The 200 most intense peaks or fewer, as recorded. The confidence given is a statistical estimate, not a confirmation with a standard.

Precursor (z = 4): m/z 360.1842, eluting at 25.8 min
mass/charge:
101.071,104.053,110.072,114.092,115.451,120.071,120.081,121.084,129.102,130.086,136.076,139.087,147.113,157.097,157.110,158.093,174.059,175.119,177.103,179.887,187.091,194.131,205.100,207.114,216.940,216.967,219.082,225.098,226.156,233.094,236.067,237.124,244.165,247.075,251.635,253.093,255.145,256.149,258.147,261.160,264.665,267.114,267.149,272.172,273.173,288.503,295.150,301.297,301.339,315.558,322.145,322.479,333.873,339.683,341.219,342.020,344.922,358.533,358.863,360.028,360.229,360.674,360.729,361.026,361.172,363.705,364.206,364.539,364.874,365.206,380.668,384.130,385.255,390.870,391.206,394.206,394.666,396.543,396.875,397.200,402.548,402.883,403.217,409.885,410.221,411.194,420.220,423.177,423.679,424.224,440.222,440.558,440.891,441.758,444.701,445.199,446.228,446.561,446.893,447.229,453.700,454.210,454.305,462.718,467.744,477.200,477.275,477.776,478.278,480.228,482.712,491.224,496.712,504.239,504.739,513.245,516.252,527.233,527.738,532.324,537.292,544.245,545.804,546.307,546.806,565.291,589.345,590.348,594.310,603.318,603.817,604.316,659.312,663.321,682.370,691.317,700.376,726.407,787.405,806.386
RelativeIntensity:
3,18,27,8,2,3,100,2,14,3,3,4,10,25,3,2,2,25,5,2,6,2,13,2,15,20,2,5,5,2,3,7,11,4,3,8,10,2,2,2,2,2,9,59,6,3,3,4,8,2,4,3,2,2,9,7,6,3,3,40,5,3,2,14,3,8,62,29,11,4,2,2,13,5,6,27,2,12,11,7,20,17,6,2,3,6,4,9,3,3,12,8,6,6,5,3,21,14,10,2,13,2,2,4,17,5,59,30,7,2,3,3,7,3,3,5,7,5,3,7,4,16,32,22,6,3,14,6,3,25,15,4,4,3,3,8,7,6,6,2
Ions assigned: imm. M at 104.053; imm. H at 110.072; imm. F at 120.081; imm. F M+1 at 121.084; y1-H2O at 157.110; y1-NH3 at 158.093; y1 at 175.119; a2 at 205.100; internal MD-CO at 219.082; internal DH-CO at 225.098; b2 at 233.094; internal MD at 247.075; internal DH at 253.093; y2-NH3 at 255.145; y2-NH3 M+1 at 256.149; internal FL at 261.160; y2 at 272.172; y2 M+1 at 273.173; y6 2+ at 363.705; y9 3+ at 364.206; y9 3+ M+1 at 364.539; y9 3+ M+2 at 364.874; internal HAR at 365.206; internal MDH at 384.130; y3 at 385.255; y10 3+ at 402.548; y10 3+ M+1 at 402.883; y10 3+ M+2 at 403.217; y7 2+ at 441.758; b8-H2O 2+ at 444.701; b8-H2O 2+ M+1 at 445.199; y11 3+ at 446.228; y11 3+ M+1 at 446.561; y11 3+ M+2 at 446.893; y11 3+ M+3 at 447.229; b8 2+ at 453.700; y8 2+ at 477.275; y8 2+ M+1 at 477.776; y8 2+ M+2 at 478.278; internal DHAR at 480.228; b9 2+ at 527.233; b9 2+ M+1 at 527.738; y4 at 532.324; y9-NH3 2+ at 537.292; y9 2+ at 545.804; y9 2+ M+1 at 546.307; y9 2+ M+2 at 546.806; y5 at 589.345; y5 M+1 at 590.348; y10-H2O 2+ at 594.310; y10 2+ at 603.318; y10 2+ M+1 at 603.817; y10 2+ M+2 at 604.316; y6 at 726.407
Best match: TMDHARHGFLPR (0.99)
Chemical formula: C62H96N22O16S
Monoisotopic mass: 1436.7095 Da
Error: -1.3 ppm
From protein: Myelin basic protein (Mbp, P04370)
Protein positions: 152-163
Organism: Mus musculus

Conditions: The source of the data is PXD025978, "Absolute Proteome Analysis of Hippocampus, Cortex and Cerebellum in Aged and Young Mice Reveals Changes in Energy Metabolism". Organism: Mus musculus. Sample details: strain: C57BL/10J; extract: SDS lysate, MED FASP LysC and trypsin digest. Cleavage enzyme: trypsin. MS2 spectra: HCD, acquired on Q Exactive HF.